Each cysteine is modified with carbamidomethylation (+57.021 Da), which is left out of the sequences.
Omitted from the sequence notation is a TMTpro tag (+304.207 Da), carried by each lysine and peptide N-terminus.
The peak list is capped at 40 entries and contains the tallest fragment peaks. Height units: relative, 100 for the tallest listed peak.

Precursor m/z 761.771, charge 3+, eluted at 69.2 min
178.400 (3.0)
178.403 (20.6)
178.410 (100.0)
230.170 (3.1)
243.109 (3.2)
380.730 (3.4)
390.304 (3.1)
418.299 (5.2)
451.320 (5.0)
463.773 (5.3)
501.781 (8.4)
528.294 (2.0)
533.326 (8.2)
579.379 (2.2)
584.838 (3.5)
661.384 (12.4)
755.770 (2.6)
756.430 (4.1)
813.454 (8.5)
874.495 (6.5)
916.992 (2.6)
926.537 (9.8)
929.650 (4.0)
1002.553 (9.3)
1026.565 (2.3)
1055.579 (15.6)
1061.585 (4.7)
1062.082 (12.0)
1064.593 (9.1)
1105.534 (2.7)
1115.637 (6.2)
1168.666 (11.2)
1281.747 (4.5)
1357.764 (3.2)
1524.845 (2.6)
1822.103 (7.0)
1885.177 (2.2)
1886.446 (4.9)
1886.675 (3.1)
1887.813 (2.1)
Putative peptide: IDQVNQLLELD(-18.01)HQK, 0.85
Modified residues: dehydration on D11 | Calculated monoisotopic mass: 2282.2880 Da | Intensity explained: 39% | Cleavages seen: 11 of 13 | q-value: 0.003 | Protein: COP9 signalosome complex subunit 2 (COPS2, P61201) | Location: 402-415 | Order taken from the database: V4-N5, D11-H12
Labelled peaks:
178.400 (3.0) = ?
178.403 (20.6) = ?
178.410 (100.0) = ?
230.170 (3.1) = ?
243.109 (3.2) = ?
380.730 (3.4) = ?
390.304 (3.1) = a_1
418.299 (5.2) = b_1
451.320 (5.0) = y_1
463.773 (5.3) = y_5++
501.781 (8.4) = ?
528.294 (2.0) = y_6++
533.326 (8.2) = b_2
579.379 (2.2) = y_2
584.838 (3.5) = y_7++
661.384 (12.4) = b_3
755.770 (2.6) = prec-H2O+++
756.430 (4.1) = ?
813.454 (8.5) = y_4
874.495 (6.5) = b_5
916.992 (2.6) = b_13++
926.537 (9.8) = y_5
929.650 (4.0) = ?
1002.553 (9.3) = b_6
1026.565 (2.3) = ?
1055.579 (15.6) = y_6
1061.585 (4.7) = ?
1062.082 (12.0) = ?
1064.593 (9.1) = ?
1105.534 (2.7) = ?
1115.637 (6.2) = b_7
1168.666 (11.2) = y_7
1281.747 (4.5) = y_8
1357.764 (3.2) = b_9
1524.845 (2.6) = ?
1822.103 (7.0) = ?
1885.177 (2.2) = ?
1886.446 (4.9) = ?
1886.675 (3.1) = ?
1887.813 (2.1) = ?

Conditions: Material from Homo sapiens was analysed. Conditions of this sample: strain: HCT116; material: cell lysate; extract: soluble fraction after 48-58 °C heat gradient; multiplexed treatments: water control, O-acetyl-ADP-ribose, ADP-ribose, nicotinamide, NAD, AMP (1 mM each). Peptides were generated by digestion with trypsin. Setup: Orbitrap Fusion Lumos, HCD.